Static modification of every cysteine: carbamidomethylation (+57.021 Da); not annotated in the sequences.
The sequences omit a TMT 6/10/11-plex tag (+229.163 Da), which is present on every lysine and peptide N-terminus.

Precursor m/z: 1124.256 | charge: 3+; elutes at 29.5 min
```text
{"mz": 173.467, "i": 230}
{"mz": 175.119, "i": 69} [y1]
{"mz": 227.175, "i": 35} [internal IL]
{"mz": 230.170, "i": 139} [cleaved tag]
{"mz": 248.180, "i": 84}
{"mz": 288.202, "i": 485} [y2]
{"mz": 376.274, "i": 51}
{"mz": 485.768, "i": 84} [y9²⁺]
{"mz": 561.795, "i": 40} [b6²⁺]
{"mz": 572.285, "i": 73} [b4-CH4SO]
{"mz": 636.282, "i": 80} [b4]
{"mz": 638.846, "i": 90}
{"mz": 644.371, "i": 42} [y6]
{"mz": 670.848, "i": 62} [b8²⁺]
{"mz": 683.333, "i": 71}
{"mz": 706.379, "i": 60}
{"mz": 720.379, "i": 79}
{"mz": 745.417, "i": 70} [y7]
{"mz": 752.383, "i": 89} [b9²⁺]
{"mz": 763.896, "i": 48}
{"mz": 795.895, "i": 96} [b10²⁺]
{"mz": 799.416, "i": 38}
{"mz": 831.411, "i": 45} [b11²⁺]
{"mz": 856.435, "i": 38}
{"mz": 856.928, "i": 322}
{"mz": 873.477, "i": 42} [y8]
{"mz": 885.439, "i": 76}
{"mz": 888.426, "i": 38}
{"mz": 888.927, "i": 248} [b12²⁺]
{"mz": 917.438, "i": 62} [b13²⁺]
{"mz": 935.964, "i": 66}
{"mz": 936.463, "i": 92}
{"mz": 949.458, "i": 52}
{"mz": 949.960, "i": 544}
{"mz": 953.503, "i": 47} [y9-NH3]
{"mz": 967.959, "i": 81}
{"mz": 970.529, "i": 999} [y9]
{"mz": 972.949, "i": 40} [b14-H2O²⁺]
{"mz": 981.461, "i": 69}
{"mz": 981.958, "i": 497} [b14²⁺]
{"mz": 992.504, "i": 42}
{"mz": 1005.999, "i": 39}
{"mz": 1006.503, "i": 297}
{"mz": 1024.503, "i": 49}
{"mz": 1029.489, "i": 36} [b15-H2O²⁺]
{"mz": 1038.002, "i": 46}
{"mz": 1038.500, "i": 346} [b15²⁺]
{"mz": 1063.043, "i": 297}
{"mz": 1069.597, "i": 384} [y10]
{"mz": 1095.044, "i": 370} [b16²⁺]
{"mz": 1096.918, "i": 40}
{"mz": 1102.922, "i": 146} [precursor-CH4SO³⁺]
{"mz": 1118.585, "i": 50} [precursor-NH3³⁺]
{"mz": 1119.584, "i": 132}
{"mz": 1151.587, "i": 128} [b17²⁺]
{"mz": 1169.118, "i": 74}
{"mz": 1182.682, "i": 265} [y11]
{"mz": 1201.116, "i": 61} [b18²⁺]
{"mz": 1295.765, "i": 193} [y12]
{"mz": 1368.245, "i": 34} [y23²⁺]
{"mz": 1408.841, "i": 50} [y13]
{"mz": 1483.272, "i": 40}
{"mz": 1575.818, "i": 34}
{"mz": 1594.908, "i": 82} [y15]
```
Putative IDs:
1) SM[Oxidation]GDKEAFYSADGEILIVPQTGALDIR (almost certain)
PTMs: oxidation on M2
Chemical formula: C143[13C]8H242N34[15N]2O48S
Monoisotopic mass: 3369.7532 Da
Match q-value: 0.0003
Source protein: homogentisate 1,2-dioxygenase (CTHT_0044520, G0S946)
Protein positions: 151-177
Neutral mass: 3369.746 Da
Residues the ladder does not order: S1-D4, K5-E6, A7-F8, G22-D25

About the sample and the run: This sample is of Thermochaetoides thermophila origin. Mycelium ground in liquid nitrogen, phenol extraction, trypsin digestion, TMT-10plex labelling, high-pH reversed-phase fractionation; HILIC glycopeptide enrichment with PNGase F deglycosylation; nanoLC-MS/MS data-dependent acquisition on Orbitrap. Experimental condition: strain: CGMCC 3.17990; material: mycelium; medium: CCM medium; time: 3 days growth; temperature: 30, 50 and 55 °C mixed in one TMT set; fraction: 18. Proteolytic enzyme: trypsin. How were the spectra acquired? On Q Exactive Plus, using HCD.